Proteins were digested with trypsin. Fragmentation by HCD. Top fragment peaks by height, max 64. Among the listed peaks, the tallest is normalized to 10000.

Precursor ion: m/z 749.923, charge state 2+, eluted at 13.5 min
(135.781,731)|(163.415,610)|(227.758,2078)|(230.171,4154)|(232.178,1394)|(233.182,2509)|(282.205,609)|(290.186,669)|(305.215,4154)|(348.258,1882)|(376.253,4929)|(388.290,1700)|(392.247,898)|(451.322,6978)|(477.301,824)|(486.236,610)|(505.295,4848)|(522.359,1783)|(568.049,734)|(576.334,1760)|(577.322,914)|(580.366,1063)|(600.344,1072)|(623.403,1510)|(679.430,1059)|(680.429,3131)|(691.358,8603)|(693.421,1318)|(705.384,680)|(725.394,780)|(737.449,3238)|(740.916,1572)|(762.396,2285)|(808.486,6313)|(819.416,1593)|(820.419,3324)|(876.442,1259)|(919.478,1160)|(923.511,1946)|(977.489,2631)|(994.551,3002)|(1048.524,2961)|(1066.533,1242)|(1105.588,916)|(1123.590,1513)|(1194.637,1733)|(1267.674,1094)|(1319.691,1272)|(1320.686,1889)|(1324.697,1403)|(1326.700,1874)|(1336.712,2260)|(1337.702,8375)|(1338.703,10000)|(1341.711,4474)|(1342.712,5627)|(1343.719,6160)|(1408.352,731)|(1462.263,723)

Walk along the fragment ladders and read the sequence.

Precursor (2+) at m/z 749.923: neutral mass 1497.831 Da.

y-ion series, C-terminus onward, starting at 19.018 (water plus a proton):
y1 451.322: +432.304 = K(+304.21)
y2 522.359: +71.037 = A
y3 623.403: +101.044 = T
y4 680.429: +57.026 = G
y5 737.449: +57.020 = G
y6 808.486: +71.037 = A
y7 923.511: +115.025 = D
y8 994.551: +71.040 = A
y9 1123.590: +129.039 = E
What remains between the final y ion and the whole peptide (MH+)? 375.25 = A with the terminal +304.21

b series | from N-terminus | start H+ (1.007):
b1 376.253: +375.246 = A with the terminal +304.21
b2 505.295: +129.042 = E
b3 576.334: +71.039 = A
b4 691.358: +115.024 = D
b5 762.396: +71.038 = A
b6 819.416: +57.020 = G
b7 876.442: +57.026 = G
b8 977.489: +101.047 = T
b9 1048.524: +71.035 = A
Subtract the last b ion from the whole peptide (MH+, less water): 432.30 = K(+304.21)

For the matched peptide, [+304.2071]-AEADAGGTAK[+304.2071], the calculated mass is 1497.828 Da.

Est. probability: 99%
Fragment assignments: 305.215: cleaved tag, 348.258: a1, 376.253: b1, 451.322: y1, 477.301: a2, 505.295: b2, 522.359: y2, 576.334: b3, 623.403: y3, 680.429: y4, 691.358: b4, 737.449: y5, 740.916: precursor-H2O^2, 762.396: b5, 808.486: y6, 819.416: b6, 876.442: b7, 923.511: y7, 977.489: b8, 994.551: y8, 1048.524: b9, 1105.588: y9-H2O, 1123.590: y9